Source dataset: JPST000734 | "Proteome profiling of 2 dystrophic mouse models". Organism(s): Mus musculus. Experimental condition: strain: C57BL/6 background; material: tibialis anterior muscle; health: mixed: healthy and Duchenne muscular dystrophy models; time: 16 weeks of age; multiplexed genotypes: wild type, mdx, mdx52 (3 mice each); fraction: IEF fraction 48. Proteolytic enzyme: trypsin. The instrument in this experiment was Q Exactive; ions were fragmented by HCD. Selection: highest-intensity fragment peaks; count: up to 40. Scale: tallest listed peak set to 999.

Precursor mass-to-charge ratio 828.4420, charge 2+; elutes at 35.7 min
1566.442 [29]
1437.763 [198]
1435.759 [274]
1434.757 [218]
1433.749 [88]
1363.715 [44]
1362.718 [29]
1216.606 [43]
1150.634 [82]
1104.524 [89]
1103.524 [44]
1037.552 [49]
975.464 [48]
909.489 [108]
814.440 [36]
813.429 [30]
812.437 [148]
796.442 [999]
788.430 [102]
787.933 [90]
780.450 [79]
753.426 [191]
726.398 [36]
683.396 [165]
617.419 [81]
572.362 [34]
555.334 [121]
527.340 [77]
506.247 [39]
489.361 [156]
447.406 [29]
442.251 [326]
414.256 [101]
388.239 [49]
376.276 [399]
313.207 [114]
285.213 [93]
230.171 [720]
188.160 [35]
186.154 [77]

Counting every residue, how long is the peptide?
Its length is 9 residues.

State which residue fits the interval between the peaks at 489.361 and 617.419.
The distance between the peaks is 128.058, which fits the residue mass of glutamine (Q), 128.059.

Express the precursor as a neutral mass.
1654.869 Da, calculated as (m/z − 1.00728) × 2.

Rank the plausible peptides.
(tmt)-M(ox)ELQEM(diox)QLK(tmt) 0.90

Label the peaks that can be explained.
* 376.276 = y1
* 489.361 = y2
* 617.419 = y3
* 780.450 = y4
* 909.489 = y5
* 1037.552 = y6
* 1150.634 = y7
* 506.247 = b2
* 442.251 = b2-CH4SO
* 555.334 = b3-CH4SO
* 683.396 = b4-CH4SO
* 812.437 = b5-CH4SO
* 975.464 = b6-CH4SO
* 1103.524 = b7-CH4SO
* 1216.606 = b8-CH4SO
* 796.442 = p-CH4SO^2
* 230.171 = intact tag

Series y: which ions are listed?
y1, y2, y3, y4, y5, y6 and y7.